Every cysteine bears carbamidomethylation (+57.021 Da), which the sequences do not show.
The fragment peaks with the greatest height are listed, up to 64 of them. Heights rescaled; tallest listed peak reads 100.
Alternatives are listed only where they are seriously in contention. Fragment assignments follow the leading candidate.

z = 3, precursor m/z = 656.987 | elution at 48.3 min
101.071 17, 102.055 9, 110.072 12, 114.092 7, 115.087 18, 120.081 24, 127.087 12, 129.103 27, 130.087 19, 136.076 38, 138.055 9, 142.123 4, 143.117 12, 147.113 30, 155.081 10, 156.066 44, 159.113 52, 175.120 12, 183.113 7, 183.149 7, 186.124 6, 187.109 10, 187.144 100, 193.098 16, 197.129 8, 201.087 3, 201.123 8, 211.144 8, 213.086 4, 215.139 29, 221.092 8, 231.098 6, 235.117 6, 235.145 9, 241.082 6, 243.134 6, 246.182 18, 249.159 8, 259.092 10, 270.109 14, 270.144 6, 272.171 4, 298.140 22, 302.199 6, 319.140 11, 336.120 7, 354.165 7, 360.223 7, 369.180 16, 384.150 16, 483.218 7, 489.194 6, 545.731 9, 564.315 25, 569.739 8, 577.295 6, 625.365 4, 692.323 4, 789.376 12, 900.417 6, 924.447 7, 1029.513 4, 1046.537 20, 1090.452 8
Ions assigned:
* 101.071 = Imm-Q
* 102.055 = Imm-E
* 110.072 = Imm-H
* 120.081 = Imm-F
* 129.103 = y1-18
* 130.087 = y1-17
* 147.113 = y1
* 187.144 = a2
* 197.129 = b2-18
* 215.139 = b2
* 246.182 = y2
* 625.365 = y5
* 692.323 = y11^2+
Best match: TLEELGCQEFHHEIVK
Est. probability: 0.90
Mods: only the fixed ones | Formula: C86H133N23O28S | Intensity explained: 34% | Backbone bonds with an ion: 5 of 15 | From protein: MI domain-containing protein (PHATRDRAFT_50049, B7GCR5) | Residues: 184-199 | Taxon: Phaeodactylum tricornutum | Observed mass: 1967.939 Da | Order not fixed by the main ion series: T1-L2, E3-L5, G6-H11, H12-I14

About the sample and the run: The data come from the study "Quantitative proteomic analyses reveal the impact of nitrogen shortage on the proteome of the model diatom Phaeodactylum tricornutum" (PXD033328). Taxonomy: Phaeodactylum tricornutum. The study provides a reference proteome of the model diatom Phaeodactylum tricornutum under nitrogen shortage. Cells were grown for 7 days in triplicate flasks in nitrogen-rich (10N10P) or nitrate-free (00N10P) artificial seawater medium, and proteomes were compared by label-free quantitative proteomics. Sample conditions: strain: Pt1 CCMP2561; material: cells; time: 7 days. Digest: trypsin. Measured on Q Exactive HF (HCD).